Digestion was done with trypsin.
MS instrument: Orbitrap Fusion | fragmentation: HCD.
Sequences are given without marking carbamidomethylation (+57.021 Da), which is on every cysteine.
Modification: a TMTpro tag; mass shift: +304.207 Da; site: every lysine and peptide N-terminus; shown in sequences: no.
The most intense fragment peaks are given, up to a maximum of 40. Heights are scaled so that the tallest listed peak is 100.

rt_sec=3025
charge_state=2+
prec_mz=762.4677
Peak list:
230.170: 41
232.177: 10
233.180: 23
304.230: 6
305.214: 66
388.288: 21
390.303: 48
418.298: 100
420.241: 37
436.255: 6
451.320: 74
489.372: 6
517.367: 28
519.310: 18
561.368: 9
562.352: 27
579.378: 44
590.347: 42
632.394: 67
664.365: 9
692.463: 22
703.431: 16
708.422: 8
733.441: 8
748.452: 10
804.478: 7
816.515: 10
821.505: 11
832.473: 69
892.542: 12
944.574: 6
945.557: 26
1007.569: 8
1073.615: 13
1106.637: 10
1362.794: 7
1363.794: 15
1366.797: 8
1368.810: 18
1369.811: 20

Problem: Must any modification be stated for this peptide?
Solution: Nope.

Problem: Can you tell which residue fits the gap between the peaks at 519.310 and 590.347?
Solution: Subtraction gives 71.037, which matches the residue mass of alanine (A) (71.037).

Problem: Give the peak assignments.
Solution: 305.214 [intact tag] | 420.241 [b1] | 451.320 [y1] | 519.310 [b2] | 562.352 [a3] | 590.347 [b3] | 703.431 [b4] | 708.422 [y3] | 804.478 [y4-NH3] | 816.515 [b5] | 821.505 [y4] | 944.574 [b6] | 1073.615 [b7]

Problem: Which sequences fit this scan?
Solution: DVAILQEK
Match confidence: secure